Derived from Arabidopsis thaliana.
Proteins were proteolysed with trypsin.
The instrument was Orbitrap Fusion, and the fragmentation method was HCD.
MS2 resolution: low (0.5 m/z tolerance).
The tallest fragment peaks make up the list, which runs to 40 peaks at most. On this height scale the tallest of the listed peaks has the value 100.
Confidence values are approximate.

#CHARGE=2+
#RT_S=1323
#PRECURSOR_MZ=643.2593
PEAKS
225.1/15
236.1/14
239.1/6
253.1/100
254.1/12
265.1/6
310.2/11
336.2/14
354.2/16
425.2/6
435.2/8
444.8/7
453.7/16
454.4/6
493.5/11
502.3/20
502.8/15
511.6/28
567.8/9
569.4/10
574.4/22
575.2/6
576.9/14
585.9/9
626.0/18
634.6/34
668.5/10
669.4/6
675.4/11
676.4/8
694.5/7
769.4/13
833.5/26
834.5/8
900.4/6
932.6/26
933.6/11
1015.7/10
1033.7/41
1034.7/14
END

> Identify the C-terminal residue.
D, that is, aspartate.

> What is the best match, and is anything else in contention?
DHTVSATHGDMD
Match confidence: confident, 99%

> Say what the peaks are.
225.1 a2; 253.1 b2; 265.1 y2; 336.2 b3-18; 354.2 b3; 435.2 b4-18; 511.6 b10(2+); 574.4 y5; 575.2 y5+i; 576.9 b11(2+) or y11-18(2+); 585.9 y11(2+); 634.6 p-18(2+); 675.4 y6; 694.5 b7-18; 833.5 y8; 834.5 y8+i; 932.6 y9; 933.6 y9+i; 1033.7 y10; 1034.7 y10+i

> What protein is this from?
Eukaryotic initiation factor 4A-1 (EIF4A1, P41376), residues 302 to 313 (other genes whose proteins hold it: 7).